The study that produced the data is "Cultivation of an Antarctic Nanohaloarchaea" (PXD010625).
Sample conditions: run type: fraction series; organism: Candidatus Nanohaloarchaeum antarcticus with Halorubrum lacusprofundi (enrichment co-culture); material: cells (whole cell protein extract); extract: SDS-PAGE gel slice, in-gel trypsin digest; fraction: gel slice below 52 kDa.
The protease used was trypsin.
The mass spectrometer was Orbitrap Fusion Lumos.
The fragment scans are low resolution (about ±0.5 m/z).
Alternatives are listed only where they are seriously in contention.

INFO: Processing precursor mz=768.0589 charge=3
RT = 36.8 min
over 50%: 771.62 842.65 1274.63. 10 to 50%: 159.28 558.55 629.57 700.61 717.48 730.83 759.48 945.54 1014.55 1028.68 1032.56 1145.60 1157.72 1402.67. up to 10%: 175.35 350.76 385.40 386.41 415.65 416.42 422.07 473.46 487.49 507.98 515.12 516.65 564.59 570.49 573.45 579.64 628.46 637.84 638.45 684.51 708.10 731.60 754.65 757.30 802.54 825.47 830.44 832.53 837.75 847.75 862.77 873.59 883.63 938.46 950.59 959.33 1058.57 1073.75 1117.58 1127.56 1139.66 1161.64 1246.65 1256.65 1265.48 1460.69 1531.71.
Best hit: RIDGGEMADSLEWAAAAAALKR [confident]
Chemical formula: C98H160N30O32S; Calculated monoisotopic mass: 2301.1536 Da; Explained intensity: 81%; Precursor neutral mass: 2301.155 Da; Residues whose order the peaks leave open: I2-D3, G4-E6, L20-K21
Peak labels: 175.35: y1; 416.42: y3; 487.49: y4; 558.55: y5; 629.57: y6; 700.61: y7; 771.62: y8; 842.65: y9; 422.07: y9(2+); 1028.68: y10; 1157.72: y11; 579.64: y11(2+); 1073.75: y21(2+); 385.40: b3; 628.46: b6; 759.48: b7; 830.44: b8; 945.54: b9; 473.46: b9(2+); 1032.56: b10; 516.65: b10(2+); 1145.60: b11; 573.45: b11(2+); 1274.63: b12; 637.84: b12(2+); 1460.69: b13; 730.83: b13(2+); 1531.71: b14; 754.65: y8-NH3; 570.49: y11-H2O(2+); 950.59: y19-H2O(2+); 1014.55: b10-H2O; 507.98: b10-H2O(2+); 1256.65: b12-H2O; 159.28: imm W